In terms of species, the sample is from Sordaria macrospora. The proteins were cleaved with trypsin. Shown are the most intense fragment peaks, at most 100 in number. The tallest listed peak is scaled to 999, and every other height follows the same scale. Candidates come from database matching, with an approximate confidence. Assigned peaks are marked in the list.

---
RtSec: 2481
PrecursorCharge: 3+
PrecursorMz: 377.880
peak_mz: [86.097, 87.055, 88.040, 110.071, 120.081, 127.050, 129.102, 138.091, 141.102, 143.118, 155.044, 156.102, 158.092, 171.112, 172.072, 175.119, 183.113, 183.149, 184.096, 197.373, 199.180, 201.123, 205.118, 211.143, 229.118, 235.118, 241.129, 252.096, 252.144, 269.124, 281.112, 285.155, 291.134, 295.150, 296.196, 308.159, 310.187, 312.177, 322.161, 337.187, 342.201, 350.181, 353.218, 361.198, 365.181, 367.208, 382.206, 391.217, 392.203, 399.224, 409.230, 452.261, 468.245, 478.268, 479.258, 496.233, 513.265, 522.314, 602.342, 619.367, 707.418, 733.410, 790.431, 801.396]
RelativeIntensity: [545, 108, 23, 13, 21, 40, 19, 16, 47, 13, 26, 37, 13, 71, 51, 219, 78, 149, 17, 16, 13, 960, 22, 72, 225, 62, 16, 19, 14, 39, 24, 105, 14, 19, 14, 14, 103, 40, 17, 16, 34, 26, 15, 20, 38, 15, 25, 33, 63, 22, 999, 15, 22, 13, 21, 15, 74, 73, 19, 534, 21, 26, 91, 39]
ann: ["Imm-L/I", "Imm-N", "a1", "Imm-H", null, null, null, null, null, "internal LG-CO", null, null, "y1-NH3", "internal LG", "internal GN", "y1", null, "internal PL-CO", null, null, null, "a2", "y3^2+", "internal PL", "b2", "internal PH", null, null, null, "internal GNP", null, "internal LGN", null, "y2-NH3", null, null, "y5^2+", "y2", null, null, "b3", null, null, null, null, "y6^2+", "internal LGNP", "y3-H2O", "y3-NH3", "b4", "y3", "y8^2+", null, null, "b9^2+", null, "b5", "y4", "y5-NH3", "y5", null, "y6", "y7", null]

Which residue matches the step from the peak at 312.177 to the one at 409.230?
Gap 97.053: proline (P), residue mass 97.053.

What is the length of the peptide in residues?
10 amino acid residues.

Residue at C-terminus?
Arginine [R].

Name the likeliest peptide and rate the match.
DLLGNPLPHR (99%)

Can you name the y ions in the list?
y1, y2, y3, y4, y5, y6, y7 and y8.